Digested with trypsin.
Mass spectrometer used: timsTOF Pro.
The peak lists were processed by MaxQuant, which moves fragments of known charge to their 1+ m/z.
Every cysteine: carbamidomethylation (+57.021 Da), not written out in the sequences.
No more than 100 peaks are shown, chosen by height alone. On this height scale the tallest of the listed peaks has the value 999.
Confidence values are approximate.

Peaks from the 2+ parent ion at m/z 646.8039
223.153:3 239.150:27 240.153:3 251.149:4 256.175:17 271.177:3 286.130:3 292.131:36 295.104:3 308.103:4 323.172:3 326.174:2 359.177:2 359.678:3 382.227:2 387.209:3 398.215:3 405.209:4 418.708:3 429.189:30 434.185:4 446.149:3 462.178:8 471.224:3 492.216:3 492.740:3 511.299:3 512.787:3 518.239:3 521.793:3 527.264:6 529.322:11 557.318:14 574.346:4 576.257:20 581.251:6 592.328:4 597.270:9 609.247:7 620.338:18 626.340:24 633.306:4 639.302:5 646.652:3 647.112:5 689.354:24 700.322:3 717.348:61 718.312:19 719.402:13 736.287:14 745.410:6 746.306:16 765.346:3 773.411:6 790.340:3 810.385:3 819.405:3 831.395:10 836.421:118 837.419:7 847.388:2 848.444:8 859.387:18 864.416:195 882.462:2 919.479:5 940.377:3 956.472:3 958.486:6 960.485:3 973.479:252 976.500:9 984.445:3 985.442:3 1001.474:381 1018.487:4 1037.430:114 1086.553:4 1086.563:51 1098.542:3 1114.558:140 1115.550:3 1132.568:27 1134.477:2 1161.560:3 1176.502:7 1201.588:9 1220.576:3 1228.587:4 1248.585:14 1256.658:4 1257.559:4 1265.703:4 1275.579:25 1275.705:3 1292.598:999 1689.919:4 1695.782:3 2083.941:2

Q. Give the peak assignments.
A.
| m/z | ion |
|---|---|
| 292.131 | y2+ +LC |
| 429.189 | y3+ +H |
| 576.257 | y4+ +F |
| 736.287 | y5+ +C |
| 940.377 | y7+ +GF |
| 1037.430 | y8+ +P |
| 597.270 | y9++ +R |
| 256.175 | b2+ +VR |
| 557.318 | b5+ +PGF |
| 717.348 | b6+ +C |
| 359.177 | b6++ |
| 864.416 | b7+ +F |
| 1001.474 | b8+ +H |
| 1114.558 | b9+ +L |
| 1176.502 | y9-NH3+ |
| 239.150 | b2-NH3+ |
| 700.322 | b6-NH3+ |
| 847.388 | b7-NH3+ |
| 984.445 | b8-NH3+ |
| 529.322 | a5+ |
| 689.354 | a6+ |
| 836.421 | a7+ |
| 973.479 | a8+ |
| 1086.563 | a9+ |
| 1292.598 | precursor+ |
| 398.215 | internal-FHL |
| 462.178 | internal-PGFC |
| 609.247 | internal-PGFCF |
| 746.306 | internal-PGFCFH |
| 240.153 | b2-NH3+ M+1 |
| 837.419 | a7+ M+1 |
| 985.442 | b8-NH3+ M+1 |

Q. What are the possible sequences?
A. VRPGFCFHLC - very strong

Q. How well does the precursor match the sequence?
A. m/z calculated: 646.8050. Resulting error: -1.7 ppm.

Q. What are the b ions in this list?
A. b2, b5, b6, b7, b8 and b9.

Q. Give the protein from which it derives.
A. ATP-dependent RNA helicase A (Dhx9, O70133), residues 770 to 779.

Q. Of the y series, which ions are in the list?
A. y2, y3, y4, y5, y7, y8 and y9.